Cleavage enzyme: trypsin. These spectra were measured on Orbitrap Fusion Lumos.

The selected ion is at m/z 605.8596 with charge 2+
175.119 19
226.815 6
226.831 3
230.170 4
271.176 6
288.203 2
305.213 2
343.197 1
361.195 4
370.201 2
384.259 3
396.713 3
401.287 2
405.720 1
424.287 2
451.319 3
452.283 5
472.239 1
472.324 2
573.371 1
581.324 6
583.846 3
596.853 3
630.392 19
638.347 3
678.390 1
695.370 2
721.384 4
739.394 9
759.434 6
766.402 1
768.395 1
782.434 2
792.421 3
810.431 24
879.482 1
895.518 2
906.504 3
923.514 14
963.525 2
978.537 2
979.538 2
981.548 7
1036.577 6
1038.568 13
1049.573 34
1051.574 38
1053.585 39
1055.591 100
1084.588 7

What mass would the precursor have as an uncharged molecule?
1209.705 Da, from (m/z − 1.00728) × 2.

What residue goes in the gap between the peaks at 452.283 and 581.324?
Delta = 129.041; match: glutamate (E) (residue mass 129.043).

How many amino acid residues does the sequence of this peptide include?
Length: 8 residues.

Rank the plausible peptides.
{"[+304.2071]-FEGTALLR": 0.99}

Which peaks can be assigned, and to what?
y1 = 175.119, y2 = 288.203, y3 = 401.287, y4 = 472.324, y5 = 573.371, y6 = 630.392, y7 = 759.434, b1 = 452.283, b2 = 581.324, b3 = 638.347, b4 = 739.394, b5 = 810.431, b6 = 923.514, y2-NH3 = 271.176, y3-NH3 = 384.259, b4-H2O = 721.384, b5-H2O = 792.421, a1 = 424.287, a5 = 782.434, a6 = 895.518, p-H2O 2+ = 596.853, int GTAL = 343.197, whole tag = 305.213

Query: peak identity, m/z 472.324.
The peak at m/z 472.324 is the ion y4, which here means the last 4 residues (ALLR), charge 1+.

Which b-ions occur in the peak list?
b1, b2, b3, b4, b5 and b6.

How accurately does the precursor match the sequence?
From the calculated m/z, 605.8594, an error of +0.4 ppm follows.

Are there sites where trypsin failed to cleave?
No missed sites.